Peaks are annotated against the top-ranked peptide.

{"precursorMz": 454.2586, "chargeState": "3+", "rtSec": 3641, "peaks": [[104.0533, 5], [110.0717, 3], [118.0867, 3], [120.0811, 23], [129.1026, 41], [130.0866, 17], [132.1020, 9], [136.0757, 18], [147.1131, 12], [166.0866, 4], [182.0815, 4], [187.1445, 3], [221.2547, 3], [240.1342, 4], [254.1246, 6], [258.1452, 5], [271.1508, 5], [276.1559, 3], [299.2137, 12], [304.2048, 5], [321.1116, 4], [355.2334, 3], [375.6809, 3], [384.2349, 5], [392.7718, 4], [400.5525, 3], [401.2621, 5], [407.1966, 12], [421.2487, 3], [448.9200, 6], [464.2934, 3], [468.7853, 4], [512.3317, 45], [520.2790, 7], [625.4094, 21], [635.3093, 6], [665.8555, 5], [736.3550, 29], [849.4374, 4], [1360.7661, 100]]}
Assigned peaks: y1 147.1131, y2 276.1559, y3 407.1966, y4 520.2790, y5 635.3093, y6 736.3550, y7 849.4374, b2 271.1508, b3 384.2349, b4 512.3317, b5 625.4094, b7^2 421.2487, y1-H2O 129.1026, y1-NH3 130.0866, y2-H2O 258.1452, b2-NH3 254.1246, b5-H2O^2 304.2048, b8-H2O^2 468.7853, precursor 1360.7661, M immonium 104.0533
Matches:
  NRIKITDLMEK: 99%
Elemental formula: C58H105N17O18S
Protein: Myeloid cell nuclear differentiation antigen (MNDA, P41218)
Protein's organism: Homo sapiens
Precursor neutral mass: 1359.754 Da

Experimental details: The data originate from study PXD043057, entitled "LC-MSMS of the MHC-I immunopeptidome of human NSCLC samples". The analysed material came from Homo sapiens. The sample: material: lung tumor tissue; clinical group: non-small cell lung carcinoma; extract: MHC class I immunoprecipitation (W6/32), eluted peptides. A protease was not used on the sample before the peptides were measured. Instrument for these spectra: orbitrap.